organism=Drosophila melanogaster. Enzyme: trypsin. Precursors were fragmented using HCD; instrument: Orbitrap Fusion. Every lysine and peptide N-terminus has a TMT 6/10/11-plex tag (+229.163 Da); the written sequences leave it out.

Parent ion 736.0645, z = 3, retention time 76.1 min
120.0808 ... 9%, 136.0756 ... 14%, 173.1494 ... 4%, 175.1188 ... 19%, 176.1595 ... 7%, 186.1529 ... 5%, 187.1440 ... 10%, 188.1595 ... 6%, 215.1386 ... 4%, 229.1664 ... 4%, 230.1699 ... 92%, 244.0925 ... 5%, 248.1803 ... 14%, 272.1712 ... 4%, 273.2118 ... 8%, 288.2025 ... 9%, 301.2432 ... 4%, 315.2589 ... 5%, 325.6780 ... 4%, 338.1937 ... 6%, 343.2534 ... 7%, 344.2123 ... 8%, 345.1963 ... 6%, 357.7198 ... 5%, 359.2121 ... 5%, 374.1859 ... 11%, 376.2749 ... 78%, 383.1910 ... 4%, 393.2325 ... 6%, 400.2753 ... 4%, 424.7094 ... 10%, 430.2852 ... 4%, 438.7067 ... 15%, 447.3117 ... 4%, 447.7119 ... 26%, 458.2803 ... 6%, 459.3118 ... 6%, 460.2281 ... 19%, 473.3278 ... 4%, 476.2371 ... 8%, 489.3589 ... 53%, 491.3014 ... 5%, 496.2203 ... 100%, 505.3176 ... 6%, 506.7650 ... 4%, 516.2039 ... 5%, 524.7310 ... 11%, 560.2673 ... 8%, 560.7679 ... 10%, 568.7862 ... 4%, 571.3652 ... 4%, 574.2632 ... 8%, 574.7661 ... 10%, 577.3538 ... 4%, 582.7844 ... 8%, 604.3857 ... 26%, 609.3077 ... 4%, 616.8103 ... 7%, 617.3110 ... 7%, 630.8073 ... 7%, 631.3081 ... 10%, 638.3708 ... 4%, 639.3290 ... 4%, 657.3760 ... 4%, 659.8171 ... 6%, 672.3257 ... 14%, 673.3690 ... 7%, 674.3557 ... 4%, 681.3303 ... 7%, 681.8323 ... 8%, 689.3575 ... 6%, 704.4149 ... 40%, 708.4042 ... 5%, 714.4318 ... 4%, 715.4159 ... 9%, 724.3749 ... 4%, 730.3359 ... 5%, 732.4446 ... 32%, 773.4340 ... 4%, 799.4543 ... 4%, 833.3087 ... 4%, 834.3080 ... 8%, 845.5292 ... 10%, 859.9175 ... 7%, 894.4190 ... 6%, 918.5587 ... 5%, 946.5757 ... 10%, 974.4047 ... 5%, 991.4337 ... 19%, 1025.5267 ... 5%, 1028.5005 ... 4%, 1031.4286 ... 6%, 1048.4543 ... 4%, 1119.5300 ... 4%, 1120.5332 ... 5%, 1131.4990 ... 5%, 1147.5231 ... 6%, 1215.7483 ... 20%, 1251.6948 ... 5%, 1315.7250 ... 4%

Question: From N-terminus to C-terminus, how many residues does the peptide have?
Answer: Its length is 15 residues.

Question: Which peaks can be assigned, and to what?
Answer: int IT-CO = 187.1440; int IT = 215.1386; cleaved tag = 230.1699; int QD = 244.0925; y4-H2O(2+) = 357.7198; b4(2+) = 374.1859; y1 = 376.2749; b5(2+) = 438.7067; b2 = 476.2371; y2 = 489.3589; b6(2+) = 496.2203; int DRDE = 516.2039; b7(2+) = 524.7310; b8(2+) = 574.2632; b8(2+)+i = 574.7661; y3 = 604.3857; b9(2+) = 630.8073; b9(2+)+i = 631.3081; y10-NH3(2+) = 657.3760; b10-H2O(2+) = 672.3257; b10(2+) = 681.3303; b10(2+)+i = 681.8323; y4-H2O = 714.4318; y4-NH3 = 715.4159; b4-NH3 = 730.3359; y4 = 732.4446; y5 = 845.5292; y6 = 946.5757; b6-NH3 = 974.4047; b6 = 991.4337; b7-NH3 = 1031.4286; b7 = 1048.4543; a8 = 1119.5300; a8+i = 1120.5332; b8 = 1147.5231; y9 = 1215.7483

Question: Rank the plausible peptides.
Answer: MDRDEDGVITIQDLK
Confidence in the match: 0.99
Alternative assignments: n/a

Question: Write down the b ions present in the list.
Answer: b2, b4, b5, b6, b7, b8, b9 and b10.